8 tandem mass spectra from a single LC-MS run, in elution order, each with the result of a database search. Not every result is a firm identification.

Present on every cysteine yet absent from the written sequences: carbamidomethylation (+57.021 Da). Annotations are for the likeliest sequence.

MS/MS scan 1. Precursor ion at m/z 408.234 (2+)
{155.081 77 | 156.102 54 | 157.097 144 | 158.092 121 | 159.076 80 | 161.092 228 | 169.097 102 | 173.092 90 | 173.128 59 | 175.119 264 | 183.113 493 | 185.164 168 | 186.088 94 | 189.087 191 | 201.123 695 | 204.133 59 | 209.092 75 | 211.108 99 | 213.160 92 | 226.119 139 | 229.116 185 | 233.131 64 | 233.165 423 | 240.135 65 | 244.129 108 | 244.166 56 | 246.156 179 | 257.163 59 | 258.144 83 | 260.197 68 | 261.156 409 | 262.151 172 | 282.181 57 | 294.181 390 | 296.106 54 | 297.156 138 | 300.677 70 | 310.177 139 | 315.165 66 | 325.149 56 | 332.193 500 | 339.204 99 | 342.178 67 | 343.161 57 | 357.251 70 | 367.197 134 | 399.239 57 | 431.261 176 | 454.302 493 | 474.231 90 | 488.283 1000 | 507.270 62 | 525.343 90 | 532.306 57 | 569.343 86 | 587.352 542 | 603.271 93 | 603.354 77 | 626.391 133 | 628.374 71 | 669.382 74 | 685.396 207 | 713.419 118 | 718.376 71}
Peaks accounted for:
157.097	internal VG
158.092	internal AN-CO
186.088	internal AN
201.123	a2
211.108	b2-H2O
229.116	b2
244.129	y2-NH3
261.156	y2
294.181	y6^2
310.177	b3-H2O
315.165	y3-NH3
332.193	y3
342.178	internal GVAN
367.197	b4-H2O
431.261	y4
488.283	y5
587.352	y6
Possible identities:
1. EVVGVANK (confidence 0.90)
PTMs: none; Formula: C35H62N10O12; Bond coverage: 5 of 7; From protein: CASP-like protein (LOC104249265, A0A1U7YPP5); Position in protein: 14-21

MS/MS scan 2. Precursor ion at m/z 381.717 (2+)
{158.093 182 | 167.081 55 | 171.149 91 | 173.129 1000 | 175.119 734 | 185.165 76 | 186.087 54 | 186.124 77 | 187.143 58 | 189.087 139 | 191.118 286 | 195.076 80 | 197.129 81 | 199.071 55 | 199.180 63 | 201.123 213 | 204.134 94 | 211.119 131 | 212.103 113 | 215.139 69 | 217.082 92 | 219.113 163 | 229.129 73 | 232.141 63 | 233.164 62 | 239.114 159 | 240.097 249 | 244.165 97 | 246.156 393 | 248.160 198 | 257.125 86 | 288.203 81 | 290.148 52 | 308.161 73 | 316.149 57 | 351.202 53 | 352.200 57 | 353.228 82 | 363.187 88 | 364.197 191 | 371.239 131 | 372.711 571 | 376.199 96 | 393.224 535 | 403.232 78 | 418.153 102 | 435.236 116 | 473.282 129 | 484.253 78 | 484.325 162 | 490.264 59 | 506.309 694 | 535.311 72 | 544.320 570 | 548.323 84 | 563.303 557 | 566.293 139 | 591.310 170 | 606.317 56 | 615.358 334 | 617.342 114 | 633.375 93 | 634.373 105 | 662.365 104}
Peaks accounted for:
158.093	y1-NH3
175.119	y1
191.118	a2
219.113	b2
257.125	internal AAN
288.203	y2
290.148	b3
372.711	precursor-H2O^2
473.282	y4
544.320	y5
615.358	y6
Possible identities:
1. FAANALR (confidence 0.70)
2. other (confidence 0.30)

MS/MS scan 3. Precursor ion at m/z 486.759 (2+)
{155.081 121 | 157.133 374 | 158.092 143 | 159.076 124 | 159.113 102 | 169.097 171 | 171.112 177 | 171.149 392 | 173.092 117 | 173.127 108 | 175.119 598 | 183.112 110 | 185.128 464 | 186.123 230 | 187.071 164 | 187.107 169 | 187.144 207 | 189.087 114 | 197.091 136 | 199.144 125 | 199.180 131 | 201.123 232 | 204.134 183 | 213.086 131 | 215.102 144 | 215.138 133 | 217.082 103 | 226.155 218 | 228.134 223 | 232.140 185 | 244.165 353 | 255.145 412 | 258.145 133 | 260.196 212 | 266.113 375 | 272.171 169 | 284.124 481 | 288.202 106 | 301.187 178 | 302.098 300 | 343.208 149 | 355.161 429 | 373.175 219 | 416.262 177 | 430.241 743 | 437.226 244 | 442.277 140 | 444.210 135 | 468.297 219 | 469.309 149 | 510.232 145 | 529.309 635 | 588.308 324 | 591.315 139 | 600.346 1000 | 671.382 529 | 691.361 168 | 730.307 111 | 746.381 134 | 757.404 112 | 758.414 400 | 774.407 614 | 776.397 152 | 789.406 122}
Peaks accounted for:
158.092	y1-NH3
175.119	y1
187.107	a2
197.091	b2-H2O
215.102	b2
255.145	y2-NH3
258.145	internal VGT
272.171	y2
343.208	y3
355.161	b4-H2O
373.175	b4
600.346	y5
758.414	y7
Possible identities:
1. DVGTKEAPR (confidence 0.55)
2. other (confidence 0.45)

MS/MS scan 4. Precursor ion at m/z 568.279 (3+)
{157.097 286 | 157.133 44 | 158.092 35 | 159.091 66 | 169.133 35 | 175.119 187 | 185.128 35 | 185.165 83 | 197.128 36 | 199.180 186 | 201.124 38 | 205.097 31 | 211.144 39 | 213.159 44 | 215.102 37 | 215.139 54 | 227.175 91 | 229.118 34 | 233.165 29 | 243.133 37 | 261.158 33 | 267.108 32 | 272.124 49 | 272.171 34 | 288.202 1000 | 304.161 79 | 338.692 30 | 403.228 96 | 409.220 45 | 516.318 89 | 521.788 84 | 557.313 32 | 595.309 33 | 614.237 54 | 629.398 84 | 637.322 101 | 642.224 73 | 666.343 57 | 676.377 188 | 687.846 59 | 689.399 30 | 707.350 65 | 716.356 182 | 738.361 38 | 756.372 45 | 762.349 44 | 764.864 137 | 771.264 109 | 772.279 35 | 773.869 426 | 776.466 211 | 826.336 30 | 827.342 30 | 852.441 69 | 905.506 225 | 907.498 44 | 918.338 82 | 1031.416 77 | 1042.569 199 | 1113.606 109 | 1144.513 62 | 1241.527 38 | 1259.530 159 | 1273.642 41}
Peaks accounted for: none
Possible identities: no confident match
Some peaks fit a peptide that may have been co-isolated: GVNGTCAHEFIIDLR/3 at m/z 567.95, with b2 157.097, y1 175.119, y2 288.202, y3 403.228, y5 629.398, y6 776.466, y7 905.506, y8 1042.569, y9 1113.606, y10 1273.642

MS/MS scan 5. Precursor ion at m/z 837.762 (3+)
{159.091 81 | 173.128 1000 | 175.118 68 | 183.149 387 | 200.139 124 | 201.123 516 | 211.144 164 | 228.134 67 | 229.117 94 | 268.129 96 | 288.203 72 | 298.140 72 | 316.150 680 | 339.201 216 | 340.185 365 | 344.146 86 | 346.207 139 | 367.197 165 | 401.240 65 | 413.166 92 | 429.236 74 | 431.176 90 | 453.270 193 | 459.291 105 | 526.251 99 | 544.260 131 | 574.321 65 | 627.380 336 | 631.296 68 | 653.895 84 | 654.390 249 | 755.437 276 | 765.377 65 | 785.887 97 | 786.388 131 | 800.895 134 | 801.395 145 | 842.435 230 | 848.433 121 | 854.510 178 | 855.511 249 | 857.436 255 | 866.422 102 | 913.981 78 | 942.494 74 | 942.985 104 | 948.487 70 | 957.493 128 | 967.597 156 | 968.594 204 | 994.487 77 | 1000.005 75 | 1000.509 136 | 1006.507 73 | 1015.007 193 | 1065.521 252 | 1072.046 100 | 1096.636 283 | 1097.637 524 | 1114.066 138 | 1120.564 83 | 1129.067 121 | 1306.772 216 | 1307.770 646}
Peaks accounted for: none
Possible identities: no peptide assigned

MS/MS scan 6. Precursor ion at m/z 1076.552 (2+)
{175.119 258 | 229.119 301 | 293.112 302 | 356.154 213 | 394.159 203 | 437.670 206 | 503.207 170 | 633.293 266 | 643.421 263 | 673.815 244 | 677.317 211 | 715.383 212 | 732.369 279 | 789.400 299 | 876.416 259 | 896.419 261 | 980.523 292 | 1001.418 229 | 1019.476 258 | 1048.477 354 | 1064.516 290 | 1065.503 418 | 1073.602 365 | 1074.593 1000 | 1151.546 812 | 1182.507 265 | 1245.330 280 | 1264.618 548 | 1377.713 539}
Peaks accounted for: none
Possible identities: not identified

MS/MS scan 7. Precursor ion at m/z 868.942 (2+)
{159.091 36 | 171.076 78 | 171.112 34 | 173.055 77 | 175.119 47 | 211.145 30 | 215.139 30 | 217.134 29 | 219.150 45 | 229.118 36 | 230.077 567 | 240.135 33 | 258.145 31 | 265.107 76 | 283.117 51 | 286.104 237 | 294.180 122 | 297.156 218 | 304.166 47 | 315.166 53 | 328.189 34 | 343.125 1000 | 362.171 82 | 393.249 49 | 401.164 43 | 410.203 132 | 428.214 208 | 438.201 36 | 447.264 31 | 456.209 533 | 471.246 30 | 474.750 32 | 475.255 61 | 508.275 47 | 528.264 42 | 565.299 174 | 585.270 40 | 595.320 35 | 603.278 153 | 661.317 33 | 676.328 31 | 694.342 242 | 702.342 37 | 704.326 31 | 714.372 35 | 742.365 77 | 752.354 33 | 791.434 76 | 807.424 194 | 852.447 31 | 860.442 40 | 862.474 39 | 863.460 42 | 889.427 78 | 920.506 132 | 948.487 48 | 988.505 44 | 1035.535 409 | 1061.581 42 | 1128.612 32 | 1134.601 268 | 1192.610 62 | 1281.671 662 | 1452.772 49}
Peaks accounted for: none
Possible identities: no reliable match
Some peaks fit a peptide that may have been co-isolated: IGHLGNLNELQLLGCLAGVEM(+15.99)VLK/3 at m/z 869.80, with b2 171.112, y7 791.434, y8 862.474, b9 948.487, b10 1061.581, y11 1192.610

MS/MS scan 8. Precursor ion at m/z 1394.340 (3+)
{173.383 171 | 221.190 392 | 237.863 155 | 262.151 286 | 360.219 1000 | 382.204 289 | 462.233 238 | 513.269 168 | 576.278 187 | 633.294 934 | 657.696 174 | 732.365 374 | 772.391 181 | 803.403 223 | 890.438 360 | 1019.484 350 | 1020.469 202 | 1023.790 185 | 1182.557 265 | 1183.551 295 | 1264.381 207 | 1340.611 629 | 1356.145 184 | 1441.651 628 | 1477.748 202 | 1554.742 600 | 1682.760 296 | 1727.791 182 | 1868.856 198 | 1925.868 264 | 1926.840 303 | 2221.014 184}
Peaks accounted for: none
Possible identities: no peptide assigned

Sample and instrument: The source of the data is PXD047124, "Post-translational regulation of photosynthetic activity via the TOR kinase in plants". In terms of species, the sample is from Nicotiana benthamiana. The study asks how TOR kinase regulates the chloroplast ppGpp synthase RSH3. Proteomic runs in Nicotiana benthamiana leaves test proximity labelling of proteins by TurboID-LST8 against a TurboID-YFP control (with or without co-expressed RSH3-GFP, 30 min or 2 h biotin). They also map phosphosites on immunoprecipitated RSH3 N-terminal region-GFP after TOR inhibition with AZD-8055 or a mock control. Recorded for this sample: material: leaf; treatment: biotin labelling; time: 2 h; extract: streptavidin enrichment of biotinylated proteins. Digestion enzyme: trypsin. Instrument: Q Exactive; fragmentation: HCD.